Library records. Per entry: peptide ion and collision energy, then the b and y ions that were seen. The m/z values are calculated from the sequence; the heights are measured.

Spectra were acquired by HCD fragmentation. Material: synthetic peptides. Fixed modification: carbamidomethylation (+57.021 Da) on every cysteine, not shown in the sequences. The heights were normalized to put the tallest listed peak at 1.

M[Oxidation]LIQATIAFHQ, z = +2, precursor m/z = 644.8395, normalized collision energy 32
[147.076,1.000] y_1+;[261.127,0.660] b_2+;[284.135,0.550] y_2+;[374.211,0.630] b_3+
[431.204,0.120] y_3+;[502.241,0.330] y_4+;[716.373,0.220] y_6+;[787.410,0.290] y_7+
[915.468,0.530] y_8+;[1028.552,0.250] y_9+

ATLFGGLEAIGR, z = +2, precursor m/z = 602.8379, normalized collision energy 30
[173.092,0.140] b_2+;[175.119,0.020] y_1+;[232.140,0.090] y_2+;[286.176,0.070] b_3+
[345.224,0.040] y_3+;[416.262,0.130] y_4+;[433.245,0.020] b_4+;[460.253,0.070] y_9++
[516.795,0.030] y_10++;[545.304,0.180] y_5+;[658.388,0.080] y_6+;[715.410,0.250] y_7+
[772.431,1.000] y_8+;[919.500,0.730] y_9+;[1032.584,0.140] y_10+

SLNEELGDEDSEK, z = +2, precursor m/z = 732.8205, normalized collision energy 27
[147.113,0.040] y_1+;[201.123,0.270] b_2+;[276.155,0.020] y_2+;[315.166,0.140] b_3+
[363.187,0.080] y_3+;[444.209,0.130] b_4+;[478.214,0.070] y_4+;[511.220,0.010] y_9++
[573.251,0.140] b_5+;[607.257,0.120] y_5+;[632.762,0.130] y_11++;[686.336,0.060] b_6+
[689.304,0.020] y_12++;[722.284,0.120] y_6+;[779.305,1.000] y_7+;[892.389,0.610] y_8+
[1021.432,0.400] y_9+;[1150.475,0.220] y_10+;[1264.518,0.310] y_11+

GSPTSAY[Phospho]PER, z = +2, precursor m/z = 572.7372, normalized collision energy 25
[145.061,0.010] b_2+;[343.161,0.020] b_4+;[401.214,0.040] y_3+;[500.710,1.000] y_8++
[544.226,0.020] y_9++;[644.244,0.040] y_4+;[715.281,0.060] y_5+;[802.313,0.140] y_6+
[903.361,0.060] y_7+;[1000.414,0.030] y_8+

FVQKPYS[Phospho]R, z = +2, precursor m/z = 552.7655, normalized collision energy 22
[175.119,0.250] y_1+;[247.144,0.530] b_2+;[342.117,0.070] y_2+;[375.203,1.000] b_3+
[429.697,0.610] y_6++;[479.231,0.160] y_7++;[503.298,0.340] b_4+;[602.233,0.690] y_4+
[730.328,0.490] y_5+;[858.387,0.230] y_6+

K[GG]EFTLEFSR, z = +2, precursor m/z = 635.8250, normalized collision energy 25
[175.119,0.050] y_1+;[262.151,0.090] y_2+;[372.188,0.330] b_2+;[409.219,0.180] y_3+
[519.256,0.190] b_3+;[538.262,0.210] y_4+;[620.304,0.080] b_4+;[651.346,0.190] y_5+
[733.388,0.110] b_5+;[752.394,0.320] y_6+;[862.430,0.100] b_6+;[899.462,1.000] y_7+
[1009.499,0.060] b_7+;[1028.505,0.210] y_8+;[1096.531,0.020] b_8+

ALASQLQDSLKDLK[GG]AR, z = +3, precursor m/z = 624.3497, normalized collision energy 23
[185.128,0.200] b_2+;[256.166,0.070] b_3+;[343.198,0.020] b_4+;[471.256,0.010] b_5+
[522.812,0.010] y_8++;[580.325,0.030] y_9++;[584.340,0.010] b_6+;[635.836,0.010] b_12++
[644.354,0.080] y_10++;[700.896,0.130] y_11++;[716.405,0.010] y_5+;[764.926,0.110] y_12++
[808.442,0.400] y_13++;[843.960,1.000] y_14++;[900.502,0.010] y_15++

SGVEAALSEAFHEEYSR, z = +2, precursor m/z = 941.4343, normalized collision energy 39
[145.061,0.040] b_2+;[175.119,0.380] y_1+;[244.129,0.380] b_3+;[262.151,0.120] y_2+
[373.172,0.220] b_4+;[425.214,0.280] y_3+;[444.209,0.180] b_5+;[515.246,0.180] b_6+
[554.257,0.370] y_4+;[683.299,0.350] y_5+;[820.358,0.440] y_6+;[967.427,0.410] y_7+
[1038.464,0.590] y_8+;[1167.506,0.290] y_9+;[1254.539,1.000] y_10+;[1367.623,0.630] y_11+
[1438.660,0.460] y_12+;[1509.697,0.200] y_13+;[1638.740,0.060] y_14+

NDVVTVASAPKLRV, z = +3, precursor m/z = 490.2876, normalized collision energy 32
[118.086,0.050] y_1+;[230.077,0.950] b_2+;[274.187,0.030] y_2+;[306.713,0.200] y_5++
[329.146,0.490] b_3+;[342.232,0.060] y_6++;[385.748,0.130] y_7++;[387.271,0.040] y_3+
[421.266,0.530] y_8++;[470.801,0.470] y_9++;[515.366,0.040] y_4+;[521.324,1.000] y_10++
[570.859,0.690] y_11++;[612.419,0.700] y_5+;[620.393,0.120] y_12++;[677.906,0.190] y_13++
[683.456,0.220] y_6+;[770.488,0.590] y_7+;[841.525,0.860] y_8+;[940.594,0.250] y_9+
[1041.641,0.180] y_10+

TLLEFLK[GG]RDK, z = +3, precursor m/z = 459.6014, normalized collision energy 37
[147.113,0.210] y_1+;[215.139,1.000] b_2+;[262.140,0.050] y_2+;[330.693,0.040] y_4++
[387.235,0.170] y_5++;[418.241,0.240] y_3+;[460.769,0.510] y_6++;[525.291,0.310] y_7++
[581.833,0.320] y_8++;[638.375,0.040] y_9++;[660.379,0.620] y_4+;[717.418,0.040] b_6+
[773.463,0.600] y_5+;[920.531,0.900] y_6+;[1049.574,0.410] y_7+

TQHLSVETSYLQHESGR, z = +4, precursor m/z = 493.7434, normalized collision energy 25
[230.114,0.030] b_2+;[284.148,0.070] b_5++;[293.141,0.040] y_5++;[319.172,0.050] y_3+
[330.498,0.020] y_8+++;[333.682,0.040] b_6++;[357.170,0.050] y_6++;[359.509,0.040] y_9+++
[367.172,0.070] b_3+;[393.191,0.060] y_10+++;[398.203,0.100] b_7++;[413.712,0.270] y_7++
[448.215,0.080] y_4+;[448.727,0.030] b_8++;[469.228,0.020] y_12+++;[480.257,0.060] b_4+
[492.243,0.020] b_9++;[495.244,0.420] y_8++;[538.760,0.620] y_9++;[567.289,0.230] b_5+
[581.620,0.040] y_15+++;[585.274,0.160] y_5+;[589.283,1.000] y_10++;[653.805,0.420] y_11++
[666.357,0.120] b_6+;[694.346,0.030] b_12++;[703.339,0.050] y_12++;[713.333,0.100] y_6+
[746.855,0.020] y_13++;[795.400,0.100] b_7+;[826.417,0.040] y_7+;[989.480,0.010] y_8+

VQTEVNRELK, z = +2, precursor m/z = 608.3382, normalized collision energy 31
[147.113,0.120] y_1+;[228.134,0.360] b_2+;[260.197,0.130] y_2+;[329.182,0.070] b_3+
[458.225,0.030] b_4+;[478.743,0.010] b_8++;[494.775,0.150] y_8++;[558.804,0.180] y_9++
[659.383,0.110] y_5+;[758.452,0.150] y_6+;[887.495,0.190] y_7+;[956.480,0.150] b_8+
[988.542,1.000] y_8+;[1069.564,0.110] b_9+;[1116.601,0.020] y_9+